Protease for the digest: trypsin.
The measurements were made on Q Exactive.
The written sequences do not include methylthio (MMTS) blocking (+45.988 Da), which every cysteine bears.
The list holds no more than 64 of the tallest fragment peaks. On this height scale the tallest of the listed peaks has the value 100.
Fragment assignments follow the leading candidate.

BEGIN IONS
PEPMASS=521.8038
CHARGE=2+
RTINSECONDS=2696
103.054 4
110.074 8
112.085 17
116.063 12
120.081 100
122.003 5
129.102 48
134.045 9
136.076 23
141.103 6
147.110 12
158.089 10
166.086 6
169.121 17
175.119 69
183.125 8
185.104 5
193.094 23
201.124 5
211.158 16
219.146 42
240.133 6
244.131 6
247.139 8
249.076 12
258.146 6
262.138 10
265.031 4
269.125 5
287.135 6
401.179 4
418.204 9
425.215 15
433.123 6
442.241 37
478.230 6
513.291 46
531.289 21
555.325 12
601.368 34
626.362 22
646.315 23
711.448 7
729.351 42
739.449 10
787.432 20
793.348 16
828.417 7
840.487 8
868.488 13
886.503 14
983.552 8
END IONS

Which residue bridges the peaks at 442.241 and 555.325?
Subtraction gives 113.084, which matches the residue mass of leucine or isoleucine (L/I) (113.084).

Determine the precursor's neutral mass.
Evaluating 2 × (m/z − 1.00728) gives 1041.593 Da.

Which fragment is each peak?
imm(R-NH3) 112.085
y1 175.119
y2-NH3 287.135
b4-NH3 425.215
b4 442.241
precursor-NH3++ 513.291
b5 555.325
y5 601.368
b6 626.362
a7 711.448
b7 739.449
y7 787.432
b8 868.488
y8 886.503

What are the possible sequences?
* RVADIALER (99%)

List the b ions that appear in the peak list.
b4, b5, b6, b7 and b8.

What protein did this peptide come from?
Aspartate ammonia-lyase (aspA, A0A5T2CP69), residues 434 to 442.

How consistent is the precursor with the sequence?
Calculation gives m/z 521.8038, hence an error of 0.0 ppm.